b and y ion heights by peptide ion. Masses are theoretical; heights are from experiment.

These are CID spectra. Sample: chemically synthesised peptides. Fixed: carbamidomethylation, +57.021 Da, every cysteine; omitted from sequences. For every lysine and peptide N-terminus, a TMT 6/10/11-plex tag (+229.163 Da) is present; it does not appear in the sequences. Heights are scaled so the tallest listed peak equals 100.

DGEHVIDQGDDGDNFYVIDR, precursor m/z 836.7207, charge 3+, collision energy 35
251.653/2 "y4++"
290.146/16 "y2"
333.184/1 "y5++"
334.664/59 "b4++"
345.197/26 "b1"
384.198/76 "b5++"
402.219/11 "b2"
403.230/44 "y3"
406.719/2 "y6++"
440.740/42 "b6++"
463.740/2 "y7++"
498.253/79 "b7++"
502.298/57 "y4"
521.254/3 "y8++"
531.261/76 "b3"
562.283/57 "b8++"
590.793/32 "b9++"
607.278/2 "y10++"
648.307/74 "b10++"
664.791/6 "y11++"
665.362/66 "y5"
668.320/79 "b4"
693.302/4 "y12++"
705.820/67 "b11++"
734.331/39 "b12++"
757.331/32 "y13++"
767.389/66 "b5"
791.845/82 "b13++"
812.430/27 "y6"
814.845/92 "y14++"
848.866/20 "b14++"
871.387/17 "y15++"
880.473/56 "b6"
920.921/5 "y16++"
922.400/63 "b15++"
926.473/41 "y7"
989.451/20 "y17++"
995.500/52 "b7"
1003.932/34 "b16++"
1041.500/15 "y8"
1053.466/100 "b17++"
1082.483/20 "y19++"
1098.521/77 "y9"
1110.008/18 "b18++"
1123.558/13 "b8"
1167.522/24 "b19++"
1180.580/3 "b9"
1213.548/44 "y10"
1295.607/4 "b10"
1328.575/28 "y11"
1385.597/52 "y12"
1410.633/7 "b11"
1513.655/19 "y13"
1582.682/4 "b13"
1628.682/18 "y14"
1741.766/8 "y15"
1840.835/2 "y16"

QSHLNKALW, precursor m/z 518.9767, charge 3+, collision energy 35
205.097/7 "y1"
291.664/29 "b3++"
318.181/4 "y2"
348.206/18 "b4++"
358.229/4 "b1"
389.218/100 "y3"
405.227/32 "b5++"
430.763/4 "y5++"
445.261/54 "b2"
487.305/7 "y6++"
582.320/29 "b3"
583.856/36 "b6++"
619.375/21 "b7++"
675.917/21 "b8++"
746.476/7 "y4"
860.519/14 "y5"

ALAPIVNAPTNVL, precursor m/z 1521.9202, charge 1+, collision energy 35
485.328/27 "b3"
543.314/4 "y5"
582.381/7 "b4"
614.351/2 "y6"
695.465/30 "b5"
728.394/1 "y7"
794.534/39 "b6"
908.577/56 "b7"
979.614/100 "b8"
1037.599/14 "y10"
1076.667/1 "b9"
1108.636/6 "y11"
1177.714/5 "b10"
1221.720/2 "y12"
1291.757/28 "b11"
1390.826/61 "b12"

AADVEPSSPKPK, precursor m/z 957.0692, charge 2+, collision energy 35
301.207/5 "b1"
372.244/6 "b2"
376.276/8 "y1"
473.328/30 "y2"
487.271/76 "b3"
586.340/24 "b4"
599.882/27 "y7++"
664.403/4 "y8++"
713.937/21 "y9++"
715.382/86 "b5"
720.909/13 "b10++"
769.435/2 "b11++"
771.451/4 "y10++"
806.969/6 "y11++"
812.435/4 "b6"
830.586/2 "y3"
899.467/8 "b7"
927.639/38 "y4"
986.499/12 "b8"
1014.671/11 "y5"
1101.703/6 "y6"
1198.756/100 "y7"
1327.799/12 "y8"
1426.867/28 "y9"
1440.810/15 "b10"
1537.863/3 "b11"
1541.894/5 "y10"
1612.931/5 "y11"

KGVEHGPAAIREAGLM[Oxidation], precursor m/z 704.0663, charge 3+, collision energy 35
372.263/17 "b3++"
436.784/67 "b4++"
505.313/67 "b5++"
533.824/100 "b6++"
587.428/17 "b1"
617.869/17 "b8++"
619.819/17 "y12++"
653.388/67 "b9++"
684.340/33 "y13++"
872.561/33 "b4"
916.531/33 "b14++"
973.073/33 "b15++"
1044.551/33 "y10"
1101.572/50 "y11"

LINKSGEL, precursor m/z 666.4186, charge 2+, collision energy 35
343.254/18 "b1"
456.338/13 "b2"
464.323/13 "b4++"
507.839/12 "b5++"
536.350/13 "b6++"
570.381/6 "b3"
600.871/100 "b7++"
762.456/7 "y5"
876.499/23 "y6"
989.583/25 "y7"

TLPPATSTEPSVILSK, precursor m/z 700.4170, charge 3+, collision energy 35
331.218/8 "b1"
376.276/100 "y1"
444.302/12 "b2"
463.308/64 "y2"
486.818/31 "y7++"
541.355/6 "b3"
551.339/5 "y8++"
576.392/50 "y3"
601.863/17 "y9++"
638.407/9 "b4"
645.379/12 "y10++"
689.476/53 "y4"
709.445/9 "b5"
731.422/3 "y12++"
779.948/5 "y13++"
788.544/9 "y5"
810.492/50 "b6"
828.474/25 "y14++"
875.576/3 "y6"
885.017/6 "y15++"
897.524/5 "b7"
972.629/47 "y7"
998.572/11 "b8"
1127.615/47 "b9"
1224.667/2 "b10"

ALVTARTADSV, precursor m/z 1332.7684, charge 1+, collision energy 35
414.291/2 "b2"
513.360/4 "b3"
614.407/3 "b4"
685.445/2 "b5"
841.546/3 "b6"
1013.630/2 "b8"
1128.657/100 "b9"
1215.689/3 "b10"

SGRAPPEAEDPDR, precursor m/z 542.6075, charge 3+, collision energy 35
175.119/5 "y1"
265.666/1 "b3++"
317.202/1 "b1"
387.199/28 "y3"
462.759/5 "b7++"
513.230/1 "y9++"
562.799/2 "b9++"
620.312/100 "b10++"
726.352/9 "b12++"